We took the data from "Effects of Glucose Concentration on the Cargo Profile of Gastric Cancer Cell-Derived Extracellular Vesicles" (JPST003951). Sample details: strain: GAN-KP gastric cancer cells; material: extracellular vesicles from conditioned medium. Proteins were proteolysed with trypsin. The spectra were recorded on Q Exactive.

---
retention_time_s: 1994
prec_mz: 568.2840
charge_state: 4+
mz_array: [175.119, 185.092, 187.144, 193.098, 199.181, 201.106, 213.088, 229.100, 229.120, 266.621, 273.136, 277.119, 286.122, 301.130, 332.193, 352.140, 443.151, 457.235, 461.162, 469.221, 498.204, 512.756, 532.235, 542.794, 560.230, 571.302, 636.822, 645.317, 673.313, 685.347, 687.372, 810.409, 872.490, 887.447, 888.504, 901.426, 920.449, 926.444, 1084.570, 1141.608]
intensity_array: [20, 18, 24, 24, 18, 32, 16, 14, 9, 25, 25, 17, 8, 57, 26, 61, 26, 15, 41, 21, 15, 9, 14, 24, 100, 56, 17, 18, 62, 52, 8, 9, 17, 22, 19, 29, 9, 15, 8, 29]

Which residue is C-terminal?
That is lysine (K).

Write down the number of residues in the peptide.
Residue count: 20.

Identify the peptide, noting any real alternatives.
HYC[Carbamidomethyl]VILDPMGPDGKNQLGQK (prob. 0.99)

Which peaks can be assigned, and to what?
185.092 → internal-DP-CO
201.106 → internal-PM-CO
213.088 → internal-DP
229.100 → internal-PM
229.120 → internal-LD
273.136 → a2
286.122 → internal-PMG
301.130 → b2
332.193 → y3
443.151 → b3-H2O
457.235 → y13³⁺
461.162 → b3
498.204 → internal-PMGPD
532.235 → a4
542.794 → y10²⁺
560.230 → b4
571.302 → y11²⁺
636.822 → y12²⁺
645.317 → a5
673.313 → b5
685.347 → y13²⁺
687.372 → y6
872.490 → y8
901.426 → b7
1084.570 → y10
1141.608 → y11

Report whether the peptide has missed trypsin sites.
1, on the C-terminal side of K14.